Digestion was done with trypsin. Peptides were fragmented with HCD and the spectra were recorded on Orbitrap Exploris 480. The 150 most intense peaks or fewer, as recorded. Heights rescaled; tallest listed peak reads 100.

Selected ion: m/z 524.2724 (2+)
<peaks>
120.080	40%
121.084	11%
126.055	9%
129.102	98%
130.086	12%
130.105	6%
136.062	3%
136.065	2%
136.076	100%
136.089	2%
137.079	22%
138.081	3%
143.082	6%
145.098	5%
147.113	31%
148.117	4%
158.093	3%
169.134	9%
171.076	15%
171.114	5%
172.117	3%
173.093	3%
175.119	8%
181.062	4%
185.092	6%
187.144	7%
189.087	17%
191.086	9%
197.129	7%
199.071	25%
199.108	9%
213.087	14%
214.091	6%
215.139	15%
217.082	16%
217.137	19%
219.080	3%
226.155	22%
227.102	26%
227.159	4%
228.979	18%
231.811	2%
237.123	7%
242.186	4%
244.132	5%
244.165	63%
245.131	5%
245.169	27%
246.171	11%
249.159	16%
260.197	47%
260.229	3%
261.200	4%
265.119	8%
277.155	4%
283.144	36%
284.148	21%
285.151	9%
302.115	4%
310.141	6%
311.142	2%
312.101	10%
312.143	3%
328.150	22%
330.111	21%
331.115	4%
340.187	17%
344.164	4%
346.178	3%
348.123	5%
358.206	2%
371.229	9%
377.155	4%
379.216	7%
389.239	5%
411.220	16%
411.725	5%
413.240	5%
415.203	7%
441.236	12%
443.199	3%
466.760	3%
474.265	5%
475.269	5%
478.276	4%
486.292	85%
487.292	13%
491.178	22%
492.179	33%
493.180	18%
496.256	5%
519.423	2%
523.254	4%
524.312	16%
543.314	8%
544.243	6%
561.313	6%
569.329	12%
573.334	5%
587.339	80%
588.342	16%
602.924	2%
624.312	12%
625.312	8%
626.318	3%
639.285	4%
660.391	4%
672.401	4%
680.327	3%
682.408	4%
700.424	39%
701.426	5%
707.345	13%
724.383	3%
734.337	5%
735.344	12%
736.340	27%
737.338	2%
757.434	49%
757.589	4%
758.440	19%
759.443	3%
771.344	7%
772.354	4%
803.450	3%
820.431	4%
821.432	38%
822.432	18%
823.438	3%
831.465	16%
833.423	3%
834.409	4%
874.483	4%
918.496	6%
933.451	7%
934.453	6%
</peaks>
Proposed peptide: ESMITPEIK
Estimated confidence: secure, 99%
Mods: none
Chemical formula: C45H78N10O16S
Theoretical neutral mass: 1046.5318 Da
Mass error: -1.5 ppm
Measured neutral mass: 1046.530 Da
Order taken from the database: none
Peaks accounted for:
147.11 → y1
260.20 → y2
389.24 → y3
486.29 → y4
587.34 → y5
700.42 → y6
831.47 → y7
918.50 → y8
217.08 → b2
348.12 → b3
129.10 → y1-H2O
130.09 → y1-NH3
242.19 → y2-H2O
371.23 → y3-H2O
569.33 → y5-H2O
682.41 → y6-H2O
199.07 → b2-H2O
330.11 → b3-H2O
443.20 → b4-H2O
544.24 → b5-H2O
189.09 → a2
310.14 → internal-TPE-H2O
328.15 → internal-TPE
340.19 → internal-PEI
346.18 → internal-MIT
441.24 → internal-ITPE
130.11 → y1-H2O iso1
148.12 → y1 iso1
261.20 → y2 iso1
311.14 → internal-TPE-H2O iso1
331.12 → b3-H2O iso1
487.29 → y4 iso1
588.34 → y5 iso1
701.43 → y6 iso1